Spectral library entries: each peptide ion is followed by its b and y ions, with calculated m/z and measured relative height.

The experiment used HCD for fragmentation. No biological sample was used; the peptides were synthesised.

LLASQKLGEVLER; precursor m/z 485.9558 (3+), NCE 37
175.1190   31 [y1]
227.1754   20 [b2]
304.1616   8 [y2]
417.2456   12 [y3]
472.2822   12 [y8^2]
516.3140   20 [y4]
579.8275   4 [y10^2]
615.3461   10 [y11^2]
645.3566   9 [y5]
671.8881   3 [y12^2]
702.3781   100 [y6]
815.4622   83 [y7]
943.5571   35 [y8]
1071.6157   3 [y9]
1158.6477   1 [y10]

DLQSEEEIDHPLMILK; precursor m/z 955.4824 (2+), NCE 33
147.1128   42 [y1]
229.1183   59 [b2]
260.1969   58 [y2]
357.1768   48 [b3]
373.2809   22 [y3]
444.2089   20 [b4]
504.3214   22 [y4]
573.2515   7 [b5]
604.8390   3 [y10^2]
617.4055   8 [y5]
669.3603   6 [y11^2]
702.2941   10 [b6]
703.8253   2 [b12^2]
714.4583   100 [y6]
733.8816   7 [y12^2]
777.3976   16 [y13^2]
831.3367   9 [b7]
841.4269   10 [y14^2]
851.5172   47 [y7]
897.9689   6 [y15^2]
944.4207   3 [b8]
966.5441   41 [y8]
1079.6282   30 [y9]
1196.5066   17 [b10]
1208.6708   28 [y10]
1293.5593   7 [b11]
1337.7134   38 [y11]
1406.6434   14 [b12]
1466.7560   24 [y12]
1537.6840   16 [b13]
1553.7880   57 [y13]
1650.7679   11 [b14]
1681.8466   2 [y14]
1763.8521   7 [b15]

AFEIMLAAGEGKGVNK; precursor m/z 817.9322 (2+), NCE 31
147.1128   7 [y1]
219.1128   54 [b2]
261.1557   19 [y2]
348.1554   95 [b3]
360.2242   1 [y3]
417.2456   22 [y4]
461.2395   41 [b4]
465.7538   2 [y10^2]
522.2958   4 [y11^2]
545.3406   6 [y5]
587.8161   8 [y12^2]
592.2800   28 [b5]
602.3621   25 [y6]
644.3581   11 [y13^2]
705.3640   12 [b6]
708.8794   9 [y14^2]
731.4046   10 [y7]
776.4011   10 [b7]
782.4136   2 [y15^2]
788.4261   64 [y8]
847.4382   3 [b8]
859.4632   69 [y9]
930.5003   100 [y10]
1043.5844   64 [y11]
1174.6249   62 [y12]
1275.6401   1 [b13]
1287.7090   13 [y13]
1374.7086   4 [b14]
1416.7516   5 [y14]
1488.7516   2 [b15]

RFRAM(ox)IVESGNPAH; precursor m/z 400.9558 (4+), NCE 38
156.0768   100 [y1]
162.5870   11 [y3^2]
226.7883   1 [b5^3]
227.1139   25 [y2]
230.6426   3 [b3^2]
266.1612   7 [b4^2]
324.1666   34 [y3]
339.6789   22 [b5^2]
396.2209   14 [b6^2]
438.2096   2 [y4]
445.7551   12 [b7^2]
495.2310   1 [y5]
510.2764   11 [b8^2]
553.7924   3 [b9^2]
582.3032   2 [b10^2]

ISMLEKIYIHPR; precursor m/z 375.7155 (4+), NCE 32
137.0817   1 [y3^3]
175.1190   42 [y1]
201.1234   7 [b2]
205.1190   13 [y3^2]
261.6610   4 [y4^2]
272.1717   76 [y2]
332.1638   5 [b3]
343.1927   6 [y5^2]
390.2328   16 [y9^3]
399.7347   6 [y6^2]
409.2306   60 [y3]
410.2301   11 [b10^3]
433.9129   9 [y10^3]
462.9236   8 [y11^3]
463.7822   41 [y7^2]
522.3147   42 [y4]
528.3035   23 [y8^2]
584.8455   30 [y9^2]
650.3657   6 [y10^2]
685.3780   100 [y5]
702.3855   8 [b6]
798.4621   58 [y6]
926.5571   15 [y7]
978.5328   3 [b8]
1055.5996   4 [y8]

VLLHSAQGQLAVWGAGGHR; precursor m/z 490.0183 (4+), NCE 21
175.1190   5 [y1]
213.1598   27 [b2]
249.1326   5 [y5^2]
277.6433   18 [y6^2]
370.6830   59 [y7^2]
375.2189   18 [b7^2]
384.5405   5 [y11^3]
403.7296   9 [b8^2]
420.2172   36 [y8^2]
426.2208   32 [y4]
455.7357   68 [y9^2]
467.7589   36 [b9^2]
497.2579   18 [y5]
512.2778   82 [y10^2]
524.3009   41 [b10^2]
544.6099   9 [y16^3]
554.2794   64 [y6]
559.8195   36 [b11^2]
576.3071   18 [y11^2]
582.3045   100 [y17^3]
604.8178   50 [y12^2]
609.3537   14 [b12^2]
619.9992   50 [y18^3]
621.3719   14 [b6]
668.8471   9 [y13^2]
730.9041   5 [b14^2]
740.3587   36 [y7]
747.8817   9 [y15^2]
749.4304   14 [b7]
806.4519   9 [b8]
839.4271   9 [y8]
934.5105   23 [b9]
1118.6317   5 [b11]

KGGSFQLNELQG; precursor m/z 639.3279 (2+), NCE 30
204.0979   71 [y2]
243.1452   2 [b3]
303.1557   5 [b6^2]
317.1819   13 [y3]
330.1772   3 [b4]
359.6978   5 [b7^2]
416.7192   15 [b8^2]
446.2245   1 [y4]
477.2456   10 [b5]
481.2405   77 [b9^2]
537.7825   5 [b10^2]
560.2675   2 [y5]
601.8118   1 [b11^2]
605.3042   37 [b6]
673.3515   5 [y6]
718.3882   44 [b7]
832.4312   28 [b8]
961.4738   100 [b9]
1074.5579   64 [b10]

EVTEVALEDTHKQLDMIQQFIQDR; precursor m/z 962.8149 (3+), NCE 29
175.1190   40 [y1]
229.1183   42 [b2]
290.1459   8 [y2]
330.1660   40 [b3]
418.2045   25 [y3]
459.2086   53 [b4]
524.2827   4 [y8^2]
531.2885   21 [y4]
558.2770   15 [b5]
629.3141   15 [b6]
678.3569   34 [y5]
740.8676   9 [b13^2]
742.3981   4 [b7]
806.4155   36 [y6]
831.9352   13 [y13^2]
854.9230   13 [b15^2]
871.4407   4 [b8]
900.4647   13 [y14^2]
934.4741   60 [y7]
950.9885   23 [y15^2]
976.9854   4 [b17^2]
1008.5020   21 [y16^2]
1047.5582   25 [y8]
1073.0233   32 [y17^2]
1129.5653   43 [y18^2]
1165.0839   100 [y19^2]
1178.5986   32 [y9]
1214.6180   43 [y20^2]
1279.1394   17 [y21^2]
1293.6256   30 [y10]
1329.6632   40 [y22^2]
1406.7097   15 [y11]
1480.7278   2 [b13]
1534.7682   15 [y12]
1662.8632   6 [y13]